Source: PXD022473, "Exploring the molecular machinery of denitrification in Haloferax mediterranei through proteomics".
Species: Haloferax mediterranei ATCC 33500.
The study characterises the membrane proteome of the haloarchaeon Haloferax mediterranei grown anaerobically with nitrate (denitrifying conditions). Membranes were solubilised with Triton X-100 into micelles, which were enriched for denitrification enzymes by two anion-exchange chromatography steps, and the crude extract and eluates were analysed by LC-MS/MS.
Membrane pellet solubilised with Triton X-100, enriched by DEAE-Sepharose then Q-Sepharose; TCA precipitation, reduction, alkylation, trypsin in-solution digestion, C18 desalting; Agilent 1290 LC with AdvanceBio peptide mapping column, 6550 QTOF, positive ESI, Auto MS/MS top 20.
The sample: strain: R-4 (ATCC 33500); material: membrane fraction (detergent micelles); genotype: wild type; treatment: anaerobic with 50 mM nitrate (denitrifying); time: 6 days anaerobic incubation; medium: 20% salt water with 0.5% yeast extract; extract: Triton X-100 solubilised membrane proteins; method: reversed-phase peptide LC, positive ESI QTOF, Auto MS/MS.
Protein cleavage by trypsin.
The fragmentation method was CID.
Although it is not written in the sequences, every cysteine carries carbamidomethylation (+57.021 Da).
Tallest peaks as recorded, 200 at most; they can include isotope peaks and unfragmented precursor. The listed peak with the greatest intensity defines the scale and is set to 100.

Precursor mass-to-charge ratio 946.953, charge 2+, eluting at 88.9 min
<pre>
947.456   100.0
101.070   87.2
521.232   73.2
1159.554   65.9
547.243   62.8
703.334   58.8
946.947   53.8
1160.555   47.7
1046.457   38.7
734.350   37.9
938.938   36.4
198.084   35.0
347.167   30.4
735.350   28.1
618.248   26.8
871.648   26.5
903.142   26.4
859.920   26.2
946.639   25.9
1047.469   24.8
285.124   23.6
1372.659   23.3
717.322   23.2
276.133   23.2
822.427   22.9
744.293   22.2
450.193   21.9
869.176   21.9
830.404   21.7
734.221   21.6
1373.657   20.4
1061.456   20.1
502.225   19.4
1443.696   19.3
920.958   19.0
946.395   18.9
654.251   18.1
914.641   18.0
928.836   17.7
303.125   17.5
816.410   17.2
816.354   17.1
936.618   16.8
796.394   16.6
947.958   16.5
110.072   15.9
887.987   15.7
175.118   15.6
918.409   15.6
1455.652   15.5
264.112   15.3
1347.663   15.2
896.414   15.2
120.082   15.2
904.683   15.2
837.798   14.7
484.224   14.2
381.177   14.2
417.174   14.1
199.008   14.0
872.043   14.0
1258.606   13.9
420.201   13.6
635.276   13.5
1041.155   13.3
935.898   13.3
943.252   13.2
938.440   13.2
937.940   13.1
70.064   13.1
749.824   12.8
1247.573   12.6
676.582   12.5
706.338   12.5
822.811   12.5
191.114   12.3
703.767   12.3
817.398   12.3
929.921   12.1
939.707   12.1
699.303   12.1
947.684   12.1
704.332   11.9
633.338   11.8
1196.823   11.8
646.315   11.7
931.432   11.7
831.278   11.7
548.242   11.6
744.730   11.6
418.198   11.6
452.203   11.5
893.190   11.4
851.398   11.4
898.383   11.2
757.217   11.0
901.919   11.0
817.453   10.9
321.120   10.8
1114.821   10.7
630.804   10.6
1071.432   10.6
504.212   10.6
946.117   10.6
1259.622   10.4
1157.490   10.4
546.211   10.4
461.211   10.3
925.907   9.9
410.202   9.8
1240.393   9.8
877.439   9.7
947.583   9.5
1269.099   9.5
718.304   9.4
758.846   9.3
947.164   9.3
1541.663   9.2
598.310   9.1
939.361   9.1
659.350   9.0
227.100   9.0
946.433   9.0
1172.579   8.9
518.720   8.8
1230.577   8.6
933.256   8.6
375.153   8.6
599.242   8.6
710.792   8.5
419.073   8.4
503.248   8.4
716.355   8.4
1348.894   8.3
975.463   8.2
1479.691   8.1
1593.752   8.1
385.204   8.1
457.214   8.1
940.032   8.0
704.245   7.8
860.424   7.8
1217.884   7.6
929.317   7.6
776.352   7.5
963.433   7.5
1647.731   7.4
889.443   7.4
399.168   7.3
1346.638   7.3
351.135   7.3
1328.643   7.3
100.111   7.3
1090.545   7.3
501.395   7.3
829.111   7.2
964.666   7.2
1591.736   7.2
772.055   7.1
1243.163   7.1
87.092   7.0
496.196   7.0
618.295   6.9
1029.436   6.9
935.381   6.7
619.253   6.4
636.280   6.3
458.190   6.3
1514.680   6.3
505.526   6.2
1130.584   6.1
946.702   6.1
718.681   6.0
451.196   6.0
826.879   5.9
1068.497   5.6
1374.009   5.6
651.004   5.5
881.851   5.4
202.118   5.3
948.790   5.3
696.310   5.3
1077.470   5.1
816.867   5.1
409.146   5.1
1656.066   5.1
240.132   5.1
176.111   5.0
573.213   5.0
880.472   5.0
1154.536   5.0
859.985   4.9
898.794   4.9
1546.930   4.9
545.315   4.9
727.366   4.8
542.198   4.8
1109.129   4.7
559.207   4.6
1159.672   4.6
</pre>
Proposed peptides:
1. SSQFANVLDDLGVEAGDR, secure, 99%
Mods: none
Explained intensity: 43%
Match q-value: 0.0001
Stretches of unproven order: G16-D17
Identified fragments: y1 (175.118) | y3 (347.167) | y4 (418.198) | y5 (547.243) | y6 (646.315) | y7 (703.334) | y8 (816.410) | y9 (931.432) | y10 (1046.457) | y11 (1159.554) | y12 (1258.606) | y13 (1372.659) | y14 (1443.696) | y16²⁺ (859.920) | b3 (303.125) | b4 (450.193) | b5 (521.232) | b6 (635.276) | b7 (734.350) | b10 (1077.470) | b12 (1247.573) | b13 (1346.638) | y9-H2O²⁺ (457.214) | y10-NH3 (1029.436) | y16-NH3²⁺ (851.398) | b3-H2O (285.124) | b5-NH3 (504.212) | b6-NH3 (618.248) | b7-NH3 (717.322) | b8-NH3 (830.404) | b12-NH3 (1230.577) | b13-H2O (1328.643) | precursor-H2O²⁺ (937.940) | precursor²⁺ (946.947) | int. DLGV (385.204) | int. QFAN (461.211) | imm(Q) (101.070) | imm(F) (120.082) | b4 M+1 (451.196) | y5 M+1 (548.242) | b6-NH3 M+1 (619.253) | b6 M+1 (636.280) | y7 M+1 (704.332) | b7 M+1 (735.350) | y16²⁺ M+1 (860.424) | precursor-H2O²⁺ M+1 (938.440) | precursor²⁺ M+1 (947.456) | precursor²⁺ M+2 (947.958) | y10 M+1 (1047.469) | y11 M+1 (1160.555) | y13 M+1 (1373.657)